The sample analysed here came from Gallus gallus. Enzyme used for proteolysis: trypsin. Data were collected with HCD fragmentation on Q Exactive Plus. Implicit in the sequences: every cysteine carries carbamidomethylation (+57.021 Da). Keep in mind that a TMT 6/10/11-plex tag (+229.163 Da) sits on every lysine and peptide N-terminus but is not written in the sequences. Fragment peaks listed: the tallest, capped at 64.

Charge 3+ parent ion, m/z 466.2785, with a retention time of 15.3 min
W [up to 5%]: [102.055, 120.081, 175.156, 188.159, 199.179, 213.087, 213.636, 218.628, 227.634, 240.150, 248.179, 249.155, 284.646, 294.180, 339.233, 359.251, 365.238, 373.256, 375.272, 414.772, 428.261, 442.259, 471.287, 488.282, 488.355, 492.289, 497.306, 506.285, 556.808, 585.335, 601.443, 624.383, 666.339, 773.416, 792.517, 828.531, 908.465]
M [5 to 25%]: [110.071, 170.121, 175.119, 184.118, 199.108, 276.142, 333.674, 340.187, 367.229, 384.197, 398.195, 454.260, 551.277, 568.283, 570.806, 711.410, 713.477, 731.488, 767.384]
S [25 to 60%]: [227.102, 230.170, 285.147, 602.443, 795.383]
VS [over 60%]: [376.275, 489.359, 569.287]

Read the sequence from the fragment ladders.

In neutral form, the 3+ precursor at m/z 466.2785 has a mass of 1395.814 Da.

y series, reading in from the C-terminus, initial value water plus a proton (19.018):
y1 376.275: +357.257 = K(+229.16)
y2 489.359: +113.084 = L/I
y3 602.443: +113.084 = L/I
y4 731.488: +129.045 = E
y5 828.531: +97.043 = P
Gap from the last y ion to MH+: 568.29 = a stretch of undetermined residues

Start at 1.007 (a proton) and follow the b series from the N-terminus:
b1 367.229: +366.222 = H with the terminal +229.16
b2 454.260: +87.031 = S
b3 569.287: +115.027 = D
b4 666.339: +97.052 = P
b5 795.383: +129.044 = E
b6 908.465: +113.082 = L/I
From the last b ion to the whole peptide (MH+ - H2O): 470.35 = a gap (could be K(+229.16) + L/I, in either order)

The peptide HSDPELLK is the match, with a theoretical mass of 1395.813 Da. These steps cannot tell L from I.

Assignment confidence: 0.99
Ions assigned: 102.055 imm. E, 110.071 imm. H, 184.118 b1^2, 199.108 int(PE-CO), 213.087 int(DP), 218.628 b2-H2O^2, 227.102 int(PE), 227.634 b2^2, 230.170 tag ion, 276.142 b3-H2O^2, 285.147 b3^2, 333.674 b4^2, 339.233 a1, 340.187 int(PEL), 359.251 y1-NH3, 367.229 b1, 376.275 y1, 398.195 b5^2, 414.772 y5^2, 454.260 b2, 489.359 y2, 551.277 b3-H2O, 569.287 b3, 602.443 y3, 666.339 b4, 713.477 y4-H2O, 731.488 y4, 767.384 a5, 795.383 b5, 828.531 y5, 908.465 b6